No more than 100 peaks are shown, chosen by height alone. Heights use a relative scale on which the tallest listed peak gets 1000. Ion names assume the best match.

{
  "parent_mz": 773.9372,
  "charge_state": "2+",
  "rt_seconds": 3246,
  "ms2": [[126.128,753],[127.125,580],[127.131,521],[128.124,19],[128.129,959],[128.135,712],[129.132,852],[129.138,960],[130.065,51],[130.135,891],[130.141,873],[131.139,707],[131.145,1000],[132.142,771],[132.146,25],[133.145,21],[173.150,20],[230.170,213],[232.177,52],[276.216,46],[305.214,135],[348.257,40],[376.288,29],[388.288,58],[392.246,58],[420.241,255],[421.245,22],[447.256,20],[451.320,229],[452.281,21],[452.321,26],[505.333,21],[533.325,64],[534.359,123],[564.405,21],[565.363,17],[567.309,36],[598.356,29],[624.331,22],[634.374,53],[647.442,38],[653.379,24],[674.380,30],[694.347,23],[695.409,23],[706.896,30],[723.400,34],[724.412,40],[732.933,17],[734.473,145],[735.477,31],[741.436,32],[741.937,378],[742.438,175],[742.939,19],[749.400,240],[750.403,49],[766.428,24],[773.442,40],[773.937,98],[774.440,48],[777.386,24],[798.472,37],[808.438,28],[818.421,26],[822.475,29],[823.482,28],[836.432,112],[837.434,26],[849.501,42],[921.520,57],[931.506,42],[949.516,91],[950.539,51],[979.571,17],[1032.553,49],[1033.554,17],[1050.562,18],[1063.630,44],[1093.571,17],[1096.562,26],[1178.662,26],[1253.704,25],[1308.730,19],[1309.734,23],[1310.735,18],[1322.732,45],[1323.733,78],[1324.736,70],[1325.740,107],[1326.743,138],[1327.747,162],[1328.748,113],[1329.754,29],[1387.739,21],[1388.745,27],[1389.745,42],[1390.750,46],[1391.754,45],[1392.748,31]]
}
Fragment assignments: y1+ +K[+304.2071] 451.320, y2+ +M[+15.9949] 598.356, y4+ +SL 798.472, b1+ +[+304.2071]-D 420.241, b2+ +L 533.325, b3+ +T 634.374, b4+ +D 749.400, b5+ +S 836.432, b6+ +L 949.516, b7+ +M[+15.9949] 1096.562, y2-CH4SO+ 534.359, y3-CH4SO+ 647.442, y4-CH4SO+ 734.473, y5-CH4SO+ 849.501, y7-CH4SO+ 1063.630, b5-H2O+ 818.421, b6-H2O+ 931.506, b7-CH4SO+ 1032.553, a1+ 392.246, a2+ 505.333, a5+ 808.438, a6+ 921.520, prec-CH4SO++ 741.937, prec++ 773.937, cleaved tag 305.214, reporter ion 126.128, reporter ion 127.125, reporter ion 127.131, reporter ion 128.124, reporter ion 128.129, reporter ion 128.135, reporter ion 129.132, reporter ion 129.138, reporter ion 130.135, reporter ion 130.141, reporter ion 131.139, reporter ion 131.145, reporter ion 132.142, reporter ion 132.146, reporter ion 133.145, b1+ 13C 421.245, y1+ 13C 452.321, y4-CH4SO+ 13C 735.477, prec-CH4SO++ 13C 742.438, prec-CH4SO++ 13C2 742.939, b4+ 13C 750.403, prec++ 13C 774.440, b5+ 13C 837.434, b7-CH4SO+ 13C 1033.554
Matches:
  [+304.2071]-DLTDSLM[+15.9949]K[+304.2071] (confidence 0.99)
Chemical formula: C54[13C]14H117N11[15N]4O22S
Mass error: +1.9 ppm
Matched intensity: 85%
Bonds covered: 7 of 7
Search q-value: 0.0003
Order not fixed by the main ion series: none

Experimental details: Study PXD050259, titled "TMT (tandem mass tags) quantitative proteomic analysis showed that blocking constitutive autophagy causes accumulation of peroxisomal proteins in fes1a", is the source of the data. Source species: Arabidopsis thaliana. The sample: material: seedlings; medium: MS solid medium. The digest was prepared with trypsin. Instrument: Q Exactive HF; fragmentation: HCD.